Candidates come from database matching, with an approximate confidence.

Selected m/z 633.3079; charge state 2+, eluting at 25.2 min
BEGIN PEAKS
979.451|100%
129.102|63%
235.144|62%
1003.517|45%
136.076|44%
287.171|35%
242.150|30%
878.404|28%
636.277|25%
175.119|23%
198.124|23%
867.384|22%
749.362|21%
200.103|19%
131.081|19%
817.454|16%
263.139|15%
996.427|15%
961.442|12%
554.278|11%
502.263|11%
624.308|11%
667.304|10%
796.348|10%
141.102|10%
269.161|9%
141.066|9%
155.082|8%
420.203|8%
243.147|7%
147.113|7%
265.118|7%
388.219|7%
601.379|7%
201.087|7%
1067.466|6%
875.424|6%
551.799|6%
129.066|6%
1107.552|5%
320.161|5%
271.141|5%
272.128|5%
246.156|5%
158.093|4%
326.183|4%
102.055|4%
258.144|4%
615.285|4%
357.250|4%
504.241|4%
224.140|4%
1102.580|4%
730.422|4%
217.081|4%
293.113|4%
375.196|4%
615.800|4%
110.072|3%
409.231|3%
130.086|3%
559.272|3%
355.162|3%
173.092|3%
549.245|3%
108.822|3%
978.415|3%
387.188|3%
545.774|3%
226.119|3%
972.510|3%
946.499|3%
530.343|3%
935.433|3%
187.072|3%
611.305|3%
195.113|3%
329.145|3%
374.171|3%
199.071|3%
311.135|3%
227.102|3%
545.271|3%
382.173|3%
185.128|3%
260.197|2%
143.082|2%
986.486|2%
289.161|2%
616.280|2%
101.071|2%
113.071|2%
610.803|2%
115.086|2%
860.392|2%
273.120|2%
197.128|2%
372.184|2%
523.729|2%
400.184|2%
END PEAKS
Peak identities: 102.055 -> immonium E; 131.081 -> a1; 158.093 -> y1-NH3; 175.119 -> y1; 269.161 -> b2-H2O; 287.171 -> b2; 289.161 -> y2; 388.219 -> b3; 420.203 -> y3; 545.271 -> y9-H2O^2; 545.774 -> y9-H2O^2 isotope; 549.245 -> y4; 554.278 -> y9^2; 624.308 -> p-H2O^2; 636.277 -> y5; 749.362 -> y6; 860.392 -> y7-H2O; 878.404 -> y7; 961.442 -> y8-H2O; 979.451 -> y8; 1107.552 -> y9
Suggested sequence: [+57.0215]-TKTEISEMNR (more likely than not)

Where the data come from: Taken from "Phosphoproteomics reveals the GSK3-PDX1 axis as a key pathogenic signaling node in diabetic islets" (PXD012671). Species in the dataset: Homo sapiens and Mus musculus. Experimental condition: material: pancreatic islets. Proteolysis: trypsin. Acquired on Q Exactive with HCD.